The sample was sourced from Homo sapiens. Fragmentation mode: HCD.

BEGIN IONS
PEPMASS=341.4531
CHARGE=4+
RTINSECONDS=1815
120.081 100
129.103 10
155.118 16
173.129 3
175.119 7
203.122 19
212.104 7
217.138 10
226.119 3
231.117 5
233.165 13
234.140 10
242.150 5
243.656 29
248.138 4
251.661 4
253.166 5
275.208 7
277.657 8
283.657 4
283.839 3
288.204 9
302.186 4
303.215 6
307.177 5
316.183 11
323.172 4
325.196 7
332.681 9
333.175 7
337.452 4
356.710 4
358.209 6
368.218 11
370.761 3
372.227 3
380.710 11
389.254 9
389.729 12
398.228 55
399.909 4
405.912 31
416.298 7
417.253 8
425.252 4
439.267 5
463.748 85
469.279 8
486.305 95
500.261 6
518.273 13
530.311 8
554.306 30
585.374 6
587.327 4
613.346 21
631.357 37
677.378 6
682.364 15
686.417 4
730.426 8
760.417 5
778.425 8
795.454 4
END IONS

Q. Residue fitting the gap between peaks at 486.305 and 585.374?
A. The spacing comes out at 99.069. That corresponds to valine (V), residue mass 99.068.

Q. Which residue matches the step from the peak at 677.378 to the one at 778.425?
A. The match is threonine (T): gap 101.047, residue mass 101.048.

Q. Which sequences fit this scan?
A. FLRPYTVPNKK
Reliability: confident

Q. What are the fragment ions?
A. y2 +KK = 275.208, y3 +N = 389.254, y4 +P = 486.305, y4^2+ = 243.656, y5 +V = 585.374, y6 +T = 686.417, y8^3+ +PY = 316.183, y9^3+ +R = 368.218, y10^3+ +L = 405.912, b5 = 677.378, b6 +T = 778.425, y1-H2O = 129.103, y3-NH3 = 372.227, y4-NH3 = 469.279, b6-H2O = 760.417, b6-H2O^2+ = 380.710, a2 = 233.165, internal PN = 212.104, internal VPNK = 439.267, internal RPYT = 518.273, internal LRPY = 530.311, imm. F = 120.081

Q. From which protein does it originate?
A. Proteasome subunit beta type-7 (PSMB7, Q99436), residues 228 to 238.

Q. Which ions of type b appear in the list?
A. b5 and b6.